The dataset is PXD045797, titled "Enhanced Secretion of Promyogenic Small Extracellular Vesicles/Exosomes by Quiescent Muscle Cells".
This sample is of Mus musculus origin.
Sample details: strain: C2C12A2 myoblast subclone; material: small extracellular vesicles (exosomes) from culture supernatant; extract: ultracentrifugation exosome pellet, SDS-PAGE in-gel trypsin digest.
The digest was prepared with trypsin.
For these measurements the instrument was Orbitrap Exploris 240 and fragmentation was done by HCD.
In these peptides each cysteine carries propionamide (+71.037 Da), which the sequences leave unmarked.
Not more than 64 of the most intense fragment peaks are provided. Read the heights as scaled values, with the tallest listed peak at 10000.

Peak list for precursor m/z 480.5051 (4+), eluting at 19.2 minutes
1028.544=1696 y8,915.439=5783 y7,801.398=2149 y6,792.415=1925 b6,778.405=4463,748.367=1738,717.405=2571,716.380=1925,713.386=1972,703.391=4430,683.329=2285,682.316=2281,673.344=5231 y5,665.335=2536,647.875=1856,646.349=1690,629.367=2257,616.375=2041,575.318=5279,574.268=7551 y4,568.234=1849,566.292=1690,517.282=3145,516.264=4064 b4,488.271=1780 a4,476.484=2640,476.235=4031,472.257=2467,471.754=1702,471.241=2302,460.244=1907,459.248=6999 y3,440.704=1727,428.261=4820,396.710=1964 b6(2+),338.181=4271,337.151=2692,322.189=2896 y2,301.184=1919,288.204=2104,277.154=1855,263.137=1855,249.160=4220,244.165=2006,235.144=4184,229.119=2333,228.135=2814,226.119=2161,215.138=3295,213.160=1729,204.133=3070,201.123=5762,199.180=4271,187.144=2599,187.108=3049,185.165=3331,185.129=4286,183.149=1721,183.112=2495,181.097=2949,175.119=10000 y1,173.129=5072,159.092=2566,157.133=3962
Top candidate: IQHHIYVLNQVDHFR
Chance of being right: 0.99
Alternative assignments: none close
Molecular formula: C88H131N27O22
Calculated mass: 1917.9962 Da
Mass error: -2.6 ppm
Share of listed intensity explained: 26%
Bonds covered: 10 of 14
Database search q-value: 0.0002
From protein: Beta-1,4-galactosyltransferase 7 (B4galt7, Q8R087)
Protein positions: 124-138
Measured neutral mass: 1917.991 Da
Order not fixed by the main ion series: I1-H4, I5-Y6